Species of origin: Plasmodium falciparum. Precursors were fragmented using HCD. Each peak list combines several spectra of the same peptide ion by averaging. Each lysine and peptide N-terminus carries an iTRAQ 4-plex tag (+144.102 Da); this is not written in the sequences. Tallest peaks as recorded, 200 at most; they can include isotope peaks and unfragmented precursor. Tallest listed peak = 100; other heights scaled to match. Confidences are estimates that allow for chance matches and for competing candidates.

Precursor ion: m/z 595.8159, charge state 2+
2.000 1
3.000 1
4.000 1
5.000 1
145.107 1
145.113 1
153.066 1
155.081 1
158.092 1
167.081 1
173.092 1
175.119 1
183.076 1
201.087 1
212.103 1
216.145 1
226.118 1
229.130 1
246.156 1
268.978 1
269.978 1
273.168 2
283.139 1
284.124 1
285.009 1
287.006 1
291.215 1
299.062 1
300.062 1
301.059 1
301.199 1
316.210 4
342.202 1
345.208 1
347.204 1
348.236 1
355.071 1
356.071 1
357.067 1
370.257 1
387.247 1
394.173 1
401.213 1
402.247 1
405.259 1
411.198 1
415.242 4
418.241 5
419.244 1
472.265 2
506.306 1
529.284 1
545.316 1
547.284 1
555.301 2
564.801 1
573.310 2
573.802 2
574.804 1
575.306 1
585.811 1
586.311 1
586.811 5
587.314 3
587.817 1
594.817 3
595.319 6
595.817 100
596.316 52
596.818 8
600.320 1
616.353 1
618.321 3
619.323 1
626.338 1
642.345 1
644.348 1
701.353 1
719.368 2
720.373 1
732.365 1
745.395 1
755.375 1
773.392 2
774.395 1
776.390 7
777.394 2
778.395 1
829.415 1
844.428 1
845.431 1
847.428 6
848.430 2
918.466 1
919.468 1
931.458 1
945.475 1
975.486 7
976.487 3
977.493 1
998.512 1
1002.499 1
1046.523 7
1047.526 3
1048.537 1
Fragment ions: tag ion at 145.107 | int. TA-H2O at 155.081 | y1-NH3 at 158.092 | int. TA at 173.092 | y1 at 175.119 | int. AE-H2O at 183.076 | int. AE at 201.087 | b1 at 216.145 | y2-NH3 at 229.130 | y2 at 246.156 | b2 at 273.168 | a3 at 316.210 | y3 at 347.204 | a4 at 387.247 | y4-NH3 at 401.213 | b4 at 415.242 | y4 at 418.241 | y4 iso1 at 419.244 | b5 at 472.265 | a6 at 545.316 | y5 at 547.284 | b6-H2O at 555.301 | b6 at 573.310 | precursor-H2O++ at 586.811 | precursor-H2O++ iso1 at 587.314 | precursor-H2O++ iso2 at 587.817 | precursor++ at 595.817 | precursor++ iso1 at 596.316 | precursor++ iso2 at 596.818 | a7 at 616.353 | y6 at 618.321 | y6 iso1 at 619.323 | b7-H2O at 626.338 | b7 at 644.348 | y7-H2O at 701.353 | y7 at 719.368 | y7 iso1 at 720.373 | a8 at 745.395 | b8-H2O at 755.375 | b8 at 773.392 | b8 iso1 at 774.395 | y8 at 776.390 | y8 iso1 at 777.394 | y8 iso2 at 778.395 | y9-H2O at 829.415 | b9 at 844.428 | b9 iso1 at 845.431 | y9 at 847.428 | y9 iso1 at 848.430 | y10 at 918.466 | y10 iso1 at 919.468 | b10 at 945.475 | y11 at 975.486 | y11 iso1 at 976.487 | y11 iso2 at 977.493 | b11-H2O at 998.512
Likeliest peptide: AGAAGTAEATAR
Confidence in the match: firm, 99%
PTMs: only the fixed ones
Molecular formula: C45[13C]3H83N16[15N]O18
Monoisotopic mass: 1189.6173 Da
Explained intensity: 87%
Bonds covered: 11 of 11
Residues the ladder does not order: none